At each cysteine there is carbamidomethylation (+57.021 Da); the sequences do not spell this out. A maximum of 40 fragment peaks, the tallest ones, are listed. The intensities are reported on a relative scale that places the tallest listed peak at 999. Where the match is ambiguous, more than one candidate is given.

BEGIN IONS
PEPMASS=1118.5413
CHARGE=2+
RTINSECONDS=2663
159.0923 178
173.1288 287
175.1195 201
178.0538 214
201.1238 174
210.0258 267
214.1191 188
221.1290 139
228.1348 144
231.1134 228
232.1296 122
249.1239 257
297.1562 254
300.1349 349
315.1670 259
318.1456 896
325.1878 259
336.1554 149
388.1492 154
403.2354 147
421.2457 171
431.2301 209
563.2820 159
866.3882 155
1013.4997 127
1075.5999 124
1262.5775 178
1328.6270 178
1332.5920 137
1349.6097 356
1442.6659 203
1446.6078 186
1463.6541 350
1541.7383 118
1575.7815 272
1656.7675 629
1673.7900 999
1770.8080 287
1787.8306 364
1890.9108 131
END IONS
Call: FTSINPLNSSTRQEWEGGVN (confidence 0.99)
Modifications: none | Formula: C96H146N28O34 | Monoisotopic mass: 2235.0556 Da | Precursor error: +5.6 ppm | Intensity explained: 75% | Cleavages seen: 10 of 19 | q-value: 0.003 | Protein match: Short chain amide porin (NITINOP_3364, A0A0S4KWX2) | Protein positions: 359-378 | Taxon: Candidatus Nitrospira | Peptide ends: one end was not made by the enzyme | Order taken from the database: F1-T2, P6-L7, S10-E14, W15-E16, V19-N20
Marked peaks: y2 = 232.1296 | y11 = 1262.5775 | y12 = 1349.6097 | y13 = 1463.6541 | y15 = 1673.7900 | y16 = 1787.8306 | b2 = 249.1239 | b3 = 336.1554 | b5 = 563.2820 | b14 = 1575.7815 | b16 = 1890.9108 | y2-H2O = 214.1191 | y12-NH3 = 1332.5920 | y15-NH3 = 1656.7675 | y16-NH3 = 1770.8080 | b2-H2O = 231.1134 | b3-H2O = 318.1456 | b4-H2O = 431.2301 | a2 = 221.1290 | int. SI-CO = 173.1288 | int. SI = 201.1238 | int. IN = 228.1348 | int. SIN-H2O = 297.1562 | int. SIN = 315.1670 | int. INP = 325.1878 | W immonium = 159.0923

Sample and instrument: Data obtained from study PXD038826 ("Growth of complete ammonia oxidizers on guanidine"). Species of origin: Candidatus Nitrospira inopinata. The enzyme used for digestion was trypsin. Peptides were fragmented with HCD and the spectra were recorded on Q Exactive HF.